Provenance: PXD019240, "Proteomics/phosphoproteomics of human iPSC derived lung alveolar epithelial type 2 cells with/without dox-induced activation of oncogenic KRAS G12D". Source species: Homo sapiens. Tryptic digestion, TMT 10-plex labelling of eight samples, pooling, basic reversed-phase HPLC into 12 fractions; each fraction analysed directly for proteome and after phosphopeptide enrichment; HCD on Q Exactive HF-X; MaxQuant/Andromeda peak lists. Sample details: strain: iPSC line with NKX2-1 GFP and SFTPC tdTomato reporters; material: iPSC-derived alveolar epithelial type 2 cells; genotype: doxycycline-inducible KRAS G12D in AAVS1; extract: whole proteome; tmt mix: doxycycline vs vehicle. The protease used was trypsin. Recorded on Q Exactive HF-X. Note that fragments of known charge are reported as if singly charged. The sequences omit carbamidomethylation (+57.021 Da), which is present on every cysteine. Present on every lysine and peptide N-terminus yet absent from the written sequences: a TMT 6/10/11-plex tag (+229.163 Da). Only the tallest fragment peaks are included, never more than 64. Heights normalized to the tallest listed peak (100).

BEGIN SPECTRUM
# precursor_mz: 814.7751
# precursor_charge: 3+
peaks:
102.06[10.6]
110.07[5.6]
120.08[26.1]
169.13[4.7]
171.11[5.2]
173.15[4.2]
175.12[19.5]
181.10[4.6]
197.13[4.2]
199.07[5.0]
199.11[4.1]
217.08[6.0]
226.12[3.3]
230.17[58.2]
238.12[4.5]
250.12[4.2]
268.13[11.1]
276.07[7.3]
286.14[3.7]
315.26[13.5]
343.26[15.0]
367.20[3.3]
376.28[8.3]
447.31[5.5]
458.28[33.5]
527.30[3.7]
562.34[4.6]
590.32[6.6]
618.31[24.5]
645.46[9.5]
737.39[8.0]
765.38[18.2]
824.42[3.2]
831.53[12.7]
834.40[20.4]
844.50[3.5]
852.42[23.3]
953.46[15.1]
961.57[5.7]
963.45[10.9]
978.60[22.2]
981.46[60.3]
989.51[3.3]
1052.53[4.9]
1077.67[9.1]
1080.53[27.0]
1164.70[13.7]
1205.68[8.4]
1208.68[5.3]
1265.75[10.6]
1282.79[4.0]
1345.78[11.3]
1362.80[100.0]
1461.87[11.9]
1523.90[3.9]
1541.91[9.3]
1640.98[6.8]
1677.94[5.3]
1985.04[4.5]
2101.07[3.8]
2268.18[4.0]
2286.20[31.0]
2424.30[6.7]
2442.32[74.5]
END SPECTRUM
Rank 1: IDCFSEVPTSVFGEKLR, probability 99%
Elemental formula: C104[13C]8H178N24[15N]2O32S | Theoretical neutral mass: 2441.3030 Da | Precursor mass error: +0.2 ppm | Bond coverage: 14 of 16 | Protein: Nucleolar protein 56 (NOP56, O00567) | Residues: 382-398 | Observed mass: 2441.303 Da | Order taken from the database: G13-E14, K15-L16
Peaks accounted for: Imm-E 102.06 | Imm-F 120.08 | internal VP-CO 169.13 | internal PT-CO 171.11 | y1 175.12 | internal PT-H2O 181.10 | internal VP 197.13 | internal SE-H2O 199.07 | internal PT 199.11 | internal SE 217.08 | whole tag 230.17 | internal PTS-H2O 268.13 | internal DC 276.07 | internal PTS 286.14 | a1 315.26 | b1 343.26 | b2 458.28 | a3 590.32 | b3 618.31 | y3 645.46 | a4 737.39 | b4 765.38 | a5 824.42 | y5 831.53 | b5-H2O 834.40 | b5 852.42 | a6 953.46 | y6-NH3 961.57 | b6-H2O 963.45 | y6 978.60 | b6 981.46 | a7 1052.53 | y7 1077.67 | b7 1080.53 | y8 1164.70 | y9 1265.75 | y10-NH3 1345.78 | y10 1362.80 | y11 1461.87 | y13 1677.94 | y15 1985.04 | prec 2442.32